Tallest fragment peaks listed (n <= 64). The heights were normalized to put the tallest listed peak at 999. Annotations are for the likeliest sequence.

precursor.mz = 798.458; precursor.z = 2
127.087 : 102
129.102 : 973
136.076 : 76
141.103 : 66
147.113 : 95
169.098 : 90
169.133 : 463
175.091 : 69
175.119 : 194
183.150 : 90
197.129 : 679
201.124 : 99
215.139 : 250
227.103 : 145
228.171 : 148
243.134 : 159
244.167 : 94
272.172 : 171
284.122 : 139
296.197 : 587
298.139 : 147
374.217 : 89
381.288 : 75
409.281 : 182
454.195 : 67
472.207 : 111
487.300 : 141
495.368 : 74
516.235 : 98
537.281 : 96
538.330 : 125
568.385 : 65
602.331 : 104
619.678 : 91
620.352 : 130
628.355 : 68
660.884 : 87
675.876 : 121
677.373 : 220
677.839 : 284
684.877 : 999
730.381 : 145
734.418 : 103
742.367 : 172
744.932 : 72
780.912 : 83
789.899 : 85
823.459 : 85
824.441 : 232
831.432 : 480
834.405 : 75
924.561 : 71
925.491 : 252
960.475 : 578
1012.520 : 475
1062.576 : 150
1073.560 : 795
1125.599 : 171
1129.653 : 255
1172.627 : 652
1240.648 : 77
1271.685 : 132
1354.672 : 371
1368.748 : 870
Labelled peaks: 175.119: y(1); 374.217: y(3); 487.300: y(4); 602.331: y(5); 730.381: y(6); 831.432: y(7); 960.475: y(8); 1073.560: y(9); 537.281: y(9)++; 1172.627: y(10); 1271.685: y(11); 1368.748: y(12); 684.877: y(12)++; 734.418: y(13)++; 228.171: b(2); 675.876: b(12)++; 296.197: internal VPV; 409.281: internal PVVL
ID: KVPVVLETQDIQAR (confidence 0.99)
Chemical formula: C70H122N20O22 | Monoisotopic mass: 1594.9043 Da | Explained intensity: 44%

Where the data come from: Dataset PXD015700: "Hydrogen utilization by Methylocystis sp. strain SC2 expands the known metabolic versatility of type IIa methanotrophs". Organism of origin: Methylocystis hydrogenophila. Conditions of this sample: strain: SC2; material: cells. Protease: trypsin. Spectrometer: Q Exactive.